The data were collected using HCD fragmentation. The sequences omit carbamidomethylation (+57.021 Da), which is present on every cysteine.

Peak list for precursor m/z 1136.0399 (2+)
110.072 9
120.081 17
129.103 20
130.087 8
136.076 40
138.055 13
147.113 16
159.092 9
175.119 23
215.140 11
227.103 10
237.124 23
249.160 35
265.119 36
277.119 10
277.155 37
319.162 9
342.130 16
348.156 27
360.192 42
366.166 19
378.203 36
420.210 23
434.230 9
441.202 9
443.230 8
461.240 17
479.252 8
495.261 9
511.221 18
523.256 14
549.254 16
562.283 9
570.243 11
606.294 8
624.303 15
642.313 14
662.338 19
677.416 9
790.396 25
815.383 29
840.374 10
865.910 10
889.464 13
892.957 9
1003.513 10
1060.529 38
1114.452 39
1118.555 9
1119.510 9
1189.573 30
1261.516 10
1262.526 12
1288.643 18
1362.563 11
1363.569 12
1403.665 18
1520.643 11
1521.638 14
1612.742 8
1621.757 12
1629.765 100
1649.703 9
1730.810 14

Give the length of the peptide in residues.
20 residues long.

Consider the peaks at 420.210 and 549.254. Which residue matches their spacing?
Observed difference: 129.044. Matching residue: glutamate (E). Residue mass: 129.043.

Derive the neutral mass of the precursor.
2270.065 Da, i.e. (m/z − 1.00728) × 2.

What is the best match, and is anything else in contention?
YLTYTPEDVEGNVQLETGDK [99%]

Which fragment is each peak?
129.103 y1-H2O, 130.087 y1-NH3, 136.076 Y immonium, 147.113 y1, 215.140 internal LT, 227.103 internal PE, 237.124 internal TY-CO, 249.160 a2, 265.119 internal TY, 277.155 b2, 319.162 y3, 342.130 internal PED, 348.156 internal TYT-H2O, 360.192 b3-H2O, 366.166 internal TYT, 378.203 b3, 420.210 y4, 441.202 internal PEDV, 479.252 internal LTYT, 523.256 b4-H2O, 549.254 y5, 570.243 internal PEDVE, 624.303 b5-H2O, 642.313 b5, 662.338 y6, 790.396 y7, 815.383 y15++, 865.910 y16++, 889.464 y8, 1003.513 y9, 1060.529 y10, 1189.573 y11, 1288.643 y12, 1403.665 y13, 1612.742 y15-NH3, 1629.765 y15, 1730.810 y16

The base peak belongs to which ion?
Ion: y15. m/z: 1629.765. Corresponds to the last 15 residues (PEDVEGNVQLETGDK), charge 1+.